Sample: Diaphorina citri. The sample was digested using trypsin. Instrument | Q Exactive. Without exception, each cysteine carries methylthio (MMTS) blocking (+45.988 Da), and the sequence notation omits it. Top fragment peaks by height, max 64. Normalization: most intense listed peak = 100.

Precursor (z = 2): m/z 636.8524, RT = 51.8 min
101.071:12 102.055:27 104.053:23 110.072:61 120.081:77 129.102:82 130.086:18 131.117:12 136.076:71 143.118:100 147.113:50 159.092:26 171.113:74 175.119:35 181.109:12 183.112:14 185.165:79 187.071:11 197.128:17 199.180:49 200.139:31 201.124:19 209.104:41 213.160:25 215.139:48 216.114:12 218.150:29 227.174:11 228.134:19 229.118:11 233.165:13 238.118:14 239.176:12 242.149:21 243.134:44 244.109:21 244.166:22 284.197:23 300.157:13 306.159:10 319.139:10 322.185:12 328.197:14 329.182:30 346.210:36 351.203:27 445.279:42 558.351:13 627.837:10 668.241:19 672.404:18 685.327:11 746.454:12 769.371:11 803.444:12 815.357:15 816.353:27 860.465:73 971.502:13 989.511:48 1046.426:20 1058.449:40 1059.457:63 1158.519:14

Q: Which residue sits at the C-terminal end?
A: It is lysine (K).

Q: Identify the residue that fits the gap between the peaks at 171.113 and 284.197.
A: The step is 113.084; leucine or isoleucine (L/I) has residue mass 113.084 and matches it.

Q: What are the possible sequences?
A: GLLEGMNLVQAK
How sure: 99%

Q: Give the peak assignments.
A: 143.118 a2; 129.102 y1-18; 171.113 b2; 860.465 y8; 147.113 y1; 989.511 y9; 445.279 y4; 346.210 y3; 200.139 y2-18; 329.182 y3-17; 218.150 y2; 102.055 imm(E); 104.053 imm(M); 284.197 b3; 201.124 y2-17; 130.086 y1-17; 672.404 y6; 328.197 y3-18; 300.157 int. LEG; 971.502 y9-18; 803.444 y7; 101.071 imm(Q)